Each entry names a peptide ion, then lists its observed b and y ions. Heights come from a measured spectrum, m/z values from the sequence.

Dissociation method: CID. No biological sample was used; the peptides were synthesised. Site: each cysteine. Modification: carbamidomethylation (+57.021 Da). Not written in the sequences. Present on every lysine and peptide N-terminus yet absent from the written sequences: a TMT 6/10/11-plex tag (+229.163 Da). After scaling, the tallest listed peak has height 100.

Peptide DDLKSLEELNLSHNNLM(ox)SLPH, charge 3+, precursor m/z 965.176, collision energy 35
345.197 7 b1
453.246 3 y4
460.224 16 b2
565.845 2 b6++
573.308 5 b3
600.281 2 y5
630.366 10 b7++
639.817 25 y11++
694.887 8 b8++
696.838 5 y12++
713.365 64 y6
751.429 8 b9++
753.380 5 y13++
808.451 25 b10++
817.901 3 y14++
827.408 5 y7
864.993 15 b11++
882.423 3 y15++
908.509 23 b12++
930.566 7 b4
938.965 26 y16++
941.451 15 y8
982.481 2 y17++
1034.060 16 b14++
1147.623 16 b16++
1161.110 2 y18++
1165.542 7 y10
1217.652 13 y19++
1221.141 20 b17++
1259.725 3 b7
1264.657 3 b18++
1275.165 8 y20++
1278.626 3 y11
1321.199 100 b19++
1369.725 23 b20++
1388.767 5 b8
1392.669 2 y12
1501.851 2 b9
1505.753 2 y13
1615.894 2 b10
1728.978 3 b11

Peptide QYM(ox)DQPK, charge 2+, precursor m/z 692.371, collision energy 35
376.276 100 y1
473.328 2 y2
513.760 4 y6++
521.292 3 b2
601.387 2 y3
668.328 16 b3
716.414 17 y4
783.354 4 b4
911.413 2 b5
1008.466 70 b6
1026.513 7 y6

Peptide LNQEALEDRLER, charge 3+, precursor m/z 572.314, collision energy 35
175.119 11 y1
287.177 43 y4++
304.162 6 y2
343.254 8 b1
344.690 25 y5++
409.212 1 y6++
417.246 9 y3
457.297 11 b2
465.754 2 y7++
501.272 46 y8++
565.794 6 y9++
585.356 15 b3
629.823 3 y10++
649.849 14 b9++
686.844 13 y11++
688.374 2 y5
706.391 7 b10++
714.398 35 b4
770.912 100 b11++
785.435 20 b5
817.416 1 y6
898.520 6 b6
1027.562 14 b7
1142.589 17 b8

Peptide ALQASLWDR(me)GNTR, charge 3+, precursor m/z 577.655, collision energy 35
175.119 6 y1
276.167 4 y2
301.207 12 b1
309.178 100 y5++
366.691 5 y6++
390.210 3 y3
414.291 17 b2
447.231 28 y4
459.731 2 y7++
516.273 5 y8++
542.350 24 b3
559.789 16 y9++
595.307 8 y10++
613.387 17 b4
617.348 9 y5
642.867 9 b9++
659.337 12 y11++
671.377 6 b10++
700.419 30 b5
715.879 29 y12++
728.399 28 b11++
778.923 26 b12++
813.503 26 b6
999.582 8 b7
1114.609 37 b8

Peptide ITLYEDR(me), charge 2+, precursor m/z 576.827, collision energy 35
189.135 37 y1
304.162 62 y2
343.254 19 b1
433.204 2 y3
444.302 11 b2
557.386 19 b3
596.267 7 y4
709.352 7 y5
720.449 20 b4
810.399 44 y6
849.492 100 b5
964.519 95 b6

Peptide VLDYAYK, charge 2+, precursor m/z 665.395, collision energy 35
329.239 22 b1
376.276 14 y1
442.323 14 b2
539.339 21 y2
557.350 100 b3
610.376 18 y3
720.413 12 b4
773.440 94 y4
791.450 16 b5
888.466 22 y5
954.513 8 b6
1001.551 33 y6

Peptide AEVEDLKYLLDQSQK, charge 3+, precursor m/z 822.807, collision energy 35
301.207 6 b1
376.276 49 y1
417.730 1 y5++
430.250 17 b2
474.272 2 y6++
504.334 10 y2
529.318 9 b3
530.814 3 y7++
591.366 18 y3
612.345 2 y8++
622.369 47 b7++
658.361 15 b4
703.900 36 b8++
719.425 79 y4
760.442 43 b9++
773.388 84 b5
790.974 41 y9++
834.452 26 y5
847.516 66 y10++
874.498 100 b11++
886.472 10 b6
905.030 12 y11++
938.527 21 b12++
947.536 35 y6
969.551 6 y12++
982.043 17 b13++
1019.085 15 y13++
1046.072 74 b14++
1060.620 16 y7
1083.607 13 y14++
1223.683 15 y8
1243.730 3 b7
1406.793 2 b8
1519.877 4 b9
1580.941 1 y9
1632.961 1 b10
1747.988 3 b11

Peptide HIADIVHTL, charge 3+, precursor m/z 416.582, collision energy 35
184.118 2 b1++
185.608 3 y3++
233.150 11 y2
240.660 41 b2++
276.179 78 b3++
291.684 2 y5++
333.692 50 b4++
367.229 100 b1
370.208 4 y3
384.716 2 y7++
390.234 10 b5++
439.768 4 b6++
441.258 4 y8++
469.277 10 y4
480.313 27 b2
508.298 20 b7++
551.350 4 b3
558.822 5 b8++
582.361 8 y5
666.377 9 b4
697.388 37 y6
768.425 10 y7
779.461 2 b5
878.530 7 b6

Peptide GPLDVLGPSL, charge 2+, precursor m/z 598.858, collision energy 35
219.134 3 y2
316.187 39 y3
373.208 58 y4
486.292 40 y5
497.328 2 b3
585.361 3 y6
612.355 4 b4
700.388 2 y7
711.424 47 b5
824.508 100 b6
881.529 75 b7

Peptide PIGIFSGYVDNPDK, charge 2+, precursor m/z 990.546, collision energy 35
327.223 1 b1
376.276 74 y1
440.307 13 b2
491.303 7 y2
497.328 18 b3
540.282 2 y7++
568.793 3 y8++
588.355 33 y3
610.413 21 b4
612.309 2 y9++
685.843 16 y10++
702.398 84 y4
742.385 11 y11++
757.481 28 b5
770.896 8 y12++
817.425 21 y5
827.438 6 y13++
844.513 21 b6
901.534 23 b7
916.494 24 y6
1064.598 25 b8
1079.557 11 y7
1136.578 15 y8
1163.666 18 b9
1223.611 23 y9
1278.693 100 b10
1370.679 38 y10
1392.736 25 b11
1483.763 6 y11
1489.789 3 b12
1540.785 19 y12
1604.816 68 b13
1653.869 3 y13

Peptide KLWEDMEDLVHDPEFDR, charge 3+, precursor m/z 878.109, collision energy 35
350.760 1 b2++
437.214 5 y3
443.799 2 b3++
458.201 4 y7++
507.736 1 y8++
508.321 4 b4++
564.278 2 y9++
566.257 26 y4
587.428 3 b1
621.791 2 y10++
631.354 4 b6++
663.310 84 y5
695.876 6 b7++
700.512 3 b2
751.833 5 y12++
753.389 39 b8++
778.337 8 y6
809.931 28 b9++
859.465 22 b10++
915.396 15 y7
927.995 12 b11++
985.508 100 b12++
1014.464 6 y8
1015.634 5 b4
1098.556 4 b14++
1127.548 5 y9
1130.661 7 b5
1229.604 16 b16++
1242.575 3 y10
1390.744 2 b7
1502.658 3 y12
1505.771 4 b8
1617.685 1 y13
1618.855 3 b9
1717.923 5 b10

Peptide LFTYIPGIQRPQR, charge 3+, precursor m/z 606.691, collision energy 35
175.119 3 y1
303.178 1 y2
342.699 3 y5++
343.254 13 b1
399.241 4 y6++
400.230 18 y3
427.751 3 y7++
476.278 41 y8++
490.323 17 b2
532.820 3 y9++
556.331 6 y4
591.370 100 b3
614.352 3 y10++
664.875 23 y11++
684.390 4 y5
709.922 23 b10++
738.410 38 y12++
754.434 68 b4
758.448 4 b11++
797.474 3 y6
822.477 46 b12++
854.495 3 y7
867.518 42 b5
951.548 18 y8
1021.592 2 b7
1134.676 2 b8

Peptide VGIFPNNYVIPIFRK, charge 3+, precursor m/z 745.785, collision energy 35
329.239 13 b1
376.276 11 y1
386.260 19 b2
445.295 15 y5++
499.344 39 b3
501.837 11 y6++
532.377 4 y2
551.371 7 y7++
632.903 7 y8++
646.413 79 b4
679.445 4 y3
689.924 8 y9++
792.529 2 y4
795.472 87 y11++
857.508 11 b6
869.006 66 y12++
889.582 100 y5
925.548 10 y13++
930.540 8 b14++
954.059 72 y14++
971.551 26 b7
1002.666 31 y6
1101.735 17 y7
1134.615 10 b8
1233.683 11 b9
1264.798 4 y8
1346.767 7 b10
1378.841 2 y9
1492.884 1 y10
1589.937 7 y11

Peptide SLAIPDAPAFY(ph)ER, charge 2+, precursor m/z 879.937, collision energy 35
317.202 6 b1
430.286 19 b2
431.678 2 y6++
501.323 71 b3
547.191 3 y3
573.237 1 y9++
614.407 90 b4
629.779 1 y10++
694.260 5 y4
711.460 2 b5
721.839 1 y12++
765.297 20 y5
826.487 87 b6
862.349 48 y6
897.524 11 b7
933.387 90 y7
994.577 2 b8
1048.414 11 y8
1065.614 9 b9
1145.466 100 y9
1212.683 3 b10
1258.550 8 y10
1329.588 8 y11
1442.672 4 y12
1584.755 4 b12